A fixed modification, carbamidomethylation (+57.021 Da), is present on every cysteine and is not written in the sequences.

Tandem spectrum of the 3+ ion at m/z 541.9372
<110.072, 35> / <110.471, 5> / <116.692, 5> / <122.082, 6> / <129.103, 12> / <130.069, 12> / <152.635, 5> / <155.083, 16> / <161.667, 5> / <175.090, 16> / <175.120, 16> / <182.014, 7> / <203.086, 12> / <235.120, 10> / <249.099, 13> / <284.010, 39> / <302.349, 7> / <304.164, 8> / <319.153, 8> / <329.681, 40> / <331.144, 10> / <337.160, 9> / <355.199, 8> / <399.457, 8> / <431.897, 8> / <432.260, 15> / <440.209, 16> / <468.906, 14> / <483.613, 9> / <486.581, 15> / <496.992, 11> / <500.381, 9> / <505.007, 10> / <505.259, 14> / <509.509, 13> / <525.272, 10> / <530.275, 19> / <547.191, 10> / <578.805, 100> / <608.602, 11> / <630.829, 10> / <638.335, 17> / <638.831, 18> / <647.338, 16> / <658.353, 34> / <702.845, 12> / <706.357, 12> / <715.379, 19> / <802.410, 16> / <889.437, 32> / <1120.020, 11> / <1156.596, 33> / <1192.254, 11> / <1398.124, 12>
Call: MAQHPGLSSGPEKER [high]
Error: +3.9 ppm | Intensity explained: 59% | Organism: Homo sapiens | Observed mass: 1622.790 Da | Order taken from the database: M1-A2, G6-L7, P11-E12
Fragment assignments: 110.072 = H immonium, 155.083 = int. PG, 175.090 = a2, 175.120 = y1, 203.086 = b2, 235.120 = int. HP, 304.164 = y2, 329.681 = y5++, 331.144 = b3, 355.199 = int. PEK, 432.260 = y3, 530.275 = y10++, 578.805 = y11++, 638.335 = y12-H2O++, 638.831 = y12-NH3++, 647.338 = y12++, 658.353 = y5, 702.845 = y13-NH3++, 715.379 = y6, 802.410 = y7, 889.437 = y8, 1156.596 = y11

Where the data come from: The sample under study is from Homo sapiens. Tandem mass spectra were obtained by HCD.